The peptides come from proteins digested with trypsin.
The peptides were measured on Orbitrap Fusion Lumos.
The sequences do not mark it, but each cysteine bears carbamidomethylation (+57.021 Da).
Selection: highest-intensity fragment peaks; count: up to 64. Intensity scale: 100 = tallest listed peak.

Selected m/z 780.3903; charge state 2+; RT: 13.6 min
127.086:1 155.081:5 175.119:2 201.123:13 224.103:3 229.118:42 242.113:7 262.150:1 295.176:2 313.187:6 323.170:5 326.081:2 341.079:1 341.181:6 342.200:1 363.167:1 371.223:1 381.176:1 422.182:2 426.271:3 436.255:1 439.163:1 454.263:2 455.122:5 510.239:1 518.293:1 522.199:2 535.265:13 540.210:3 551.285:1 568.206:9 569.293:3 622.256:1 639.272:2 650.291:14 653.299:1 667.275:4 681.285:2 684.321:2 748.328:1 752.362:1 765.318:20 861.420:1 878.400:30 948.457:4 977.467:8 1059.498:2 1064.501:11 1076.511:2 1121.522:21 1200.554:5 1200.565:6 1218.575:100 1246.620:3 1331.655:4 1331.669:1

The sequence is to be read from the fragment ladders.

Neutral precursor mass: 1558.766 Da, from m/z 780.3903 at charge 2+.

The y ladder begins at 19.018 (water plus a proton) and is read from the C-terminus:
y1 175.119: +156.101 = R
y2 262.150: +87.031 = S
y3 422.182: +160.032 = C(+57.02)
y4 535.265: +113.083 = L/I
y5 650.291: +115.026 = D
y6 765.318: +115.027 = D
y7 878.400: +113.082 = L/I
y8 977.467: +99.067 = V
y9 1064.501: +87.034 = S
y10 1121.522: +57.021 = G
y11 1218.575: +97.053 = P
y12 1331.669: +113.094 = L/I
MH+ exceeds the last y ion by 228.10, corresponding to possibly D + L/I, or E + V, or M + P, or N + N

b ions read from the N-terminal end; the starting point is a proton (1.007):
b2 229.118: +228.111 = possibly D + L/I, or E + V, or M + P
b3 342.200: +113.082 = L/I

Reading, N- to C-terminus: [228.111 Da]LPGSVLDDLCSR (unresolved stretches are given as masses). I and L are not distinguished.

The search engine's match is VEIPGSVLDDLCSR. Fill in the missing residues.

VE accounts for the 228.111 gap (calc. 228.111).
Whole peptide: calculated 1558.766 Da, measured 1558.766.

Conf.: 99%
Labelled peaks:
m/z 175.119: y1
m/z 262.150: y2
m/z 422.182: y3
m/z 535.265: y4
m/z 650.291: y5
m/z 765.318: y6
m/z 878.400: y7
m/z 977.467: y8
m/z 1064.501: y9
m/z 1121.522: y10
m/z 1218.575: y11
m/z 1331.669: y12
m/z 229.118: b2
m/z 342.200: b3
m/z 1200.565: y11-H2O
m/z 201.123: a2
m/z 127.086: internal PG-CO
m/z 155.081: internal PG
m/z 224.103: internal PGS-H2O
m/z 242.113: internal PGS
m/z 341.181: internal PGSV
m/z 454.263: internal PGSVL
m/z 569.293: internal PGSVLD